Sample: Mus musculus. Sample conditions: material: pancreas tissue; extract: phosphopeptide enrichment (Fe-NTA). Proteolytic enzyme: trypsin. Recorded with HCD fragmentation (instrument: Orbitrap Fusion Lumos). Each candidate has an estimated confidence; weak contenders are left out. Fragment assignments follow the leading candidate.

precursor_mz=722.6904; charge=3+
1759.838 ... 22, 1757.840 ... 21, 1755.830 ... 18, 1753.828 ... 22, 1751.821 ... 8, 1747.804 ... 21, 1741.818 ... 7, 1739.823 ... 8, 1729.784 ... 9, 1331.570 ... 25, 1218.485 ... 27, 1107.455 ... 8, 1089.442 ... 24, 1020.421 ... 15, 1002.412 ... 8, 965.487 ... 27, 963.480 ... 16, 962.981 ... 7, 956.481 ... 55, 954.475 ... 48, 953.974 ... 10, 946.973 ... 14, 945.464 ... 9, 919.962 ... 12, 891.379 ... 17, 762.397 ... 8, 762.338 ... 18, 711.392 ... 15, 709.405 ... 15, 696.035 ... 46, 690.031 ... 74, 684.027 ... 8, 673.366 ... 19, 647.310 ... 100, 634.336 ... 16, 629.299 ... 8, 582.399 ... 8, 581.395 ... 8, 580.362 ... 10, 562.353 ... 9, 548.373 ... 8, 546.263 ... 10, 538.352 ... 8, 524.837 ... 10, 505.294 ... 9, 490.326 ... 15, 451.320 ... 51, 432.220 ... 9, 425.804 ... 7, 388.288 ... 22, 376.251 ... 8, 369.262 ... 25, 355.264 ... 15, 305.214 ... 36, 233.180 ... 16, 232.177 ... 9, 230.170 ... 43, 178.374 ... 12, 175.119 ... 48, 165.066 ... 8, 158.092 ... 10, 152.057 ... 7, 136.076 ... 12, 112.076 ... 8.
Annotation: 175.119 y1 +R; 432.220 y3 +QE; 546.263 y4 +N; 647.310 y5 +T; 762.338 y6 +D; 891.379 y7 +E; 1020.421 y8 +E; 369.262 b1++ +(+304.21)-K(+304.21); 425.804 b2++ +I; 490.326 b3++ +E; 158.092 y1-NH3; 629.299 y5-H2O; 1002.412 y8-H2O; 1089.442 y9-H3PO4; 1218.485 y10-H3PO4; 1331.570 y11-H3PO4; 524.837 b4-H3PO4++; 711.392 b7-H3PO4++; 690.031 precursor-H3PO4+++; 305.214 tag ion
Peptide: (+304.21)-K(+304.21)IES(+79.97)EEDTNQER
Chance of being right: 99%
Elemental formula: C74[13C]14H147N20[15N]4O36P; Mass error: -0.2 ppm; Source protein: Golgi phosphoprotein 3-like (Golph3l, Q8R088); Precursor neutral mass: 2165.049 Da; Stretches of unproven order: Q10-E11